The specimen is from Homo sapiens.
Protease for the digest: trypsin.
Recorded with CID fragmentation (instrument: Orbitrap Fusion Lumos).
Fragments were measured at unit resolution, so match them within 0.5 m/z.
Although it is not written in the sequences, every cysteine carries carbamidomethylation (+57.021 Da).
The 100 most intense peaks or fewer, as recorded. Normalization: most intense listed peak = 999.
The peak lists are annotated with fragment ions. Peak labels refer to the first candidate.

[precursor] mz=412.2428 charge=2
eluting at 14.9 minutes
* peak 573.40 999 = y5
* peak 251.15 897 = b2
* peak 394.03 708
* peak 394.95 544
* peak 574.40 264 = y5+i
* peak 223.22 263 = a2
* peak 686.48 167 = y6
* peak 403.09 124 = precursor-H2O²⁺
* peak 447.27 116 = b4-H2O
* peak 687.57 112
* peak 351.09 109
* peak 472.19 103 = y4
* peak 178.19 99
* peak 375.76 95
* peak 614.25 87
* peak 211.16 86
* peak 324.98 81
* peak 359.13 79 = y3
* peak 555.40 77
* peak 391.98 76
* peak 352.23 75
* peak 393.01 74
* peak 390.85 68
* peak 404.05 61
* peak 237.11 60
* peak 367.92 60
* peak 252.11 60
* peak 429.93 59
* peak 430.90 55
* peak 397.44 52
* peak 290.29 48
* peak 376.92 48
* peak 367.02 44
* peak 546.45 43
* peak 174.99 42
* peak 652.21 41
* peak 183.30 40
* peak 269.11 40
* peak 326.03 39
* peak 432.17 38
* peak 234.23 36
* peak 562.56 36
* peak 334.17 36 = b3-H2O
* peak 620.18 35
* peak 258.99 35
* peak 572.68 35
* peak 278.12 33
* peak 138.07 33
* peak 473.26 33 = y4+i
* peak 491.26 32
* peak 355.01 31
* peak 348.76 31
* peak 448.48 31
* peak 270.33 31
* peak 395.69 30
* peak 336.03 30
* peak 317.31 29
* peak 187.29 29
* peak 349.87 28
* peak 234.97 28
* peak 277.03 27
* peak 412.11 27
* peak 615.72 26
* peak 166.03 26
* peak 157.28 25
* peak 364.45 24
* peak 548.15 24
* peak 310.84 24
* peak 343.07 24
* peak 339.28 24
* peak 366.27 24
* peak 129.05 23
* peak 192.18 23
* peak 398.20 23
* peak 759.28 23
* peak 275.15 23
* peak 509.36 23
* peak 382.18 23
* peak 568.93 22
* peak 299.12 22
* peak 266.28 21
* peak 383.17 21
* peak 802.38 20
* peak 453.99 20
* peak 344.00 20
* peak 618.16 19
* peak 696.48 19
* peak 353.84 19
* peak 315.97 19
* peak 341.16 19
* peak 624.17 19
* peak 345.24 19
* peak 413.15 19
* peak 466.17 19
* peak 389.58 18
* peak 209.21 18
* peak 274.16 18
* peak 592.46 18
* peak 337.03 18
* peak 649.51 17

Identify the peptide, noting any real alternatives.
HLTIPSR
ID confidence: near certain
Other candidates: nothing close

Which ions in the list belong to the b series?
b2.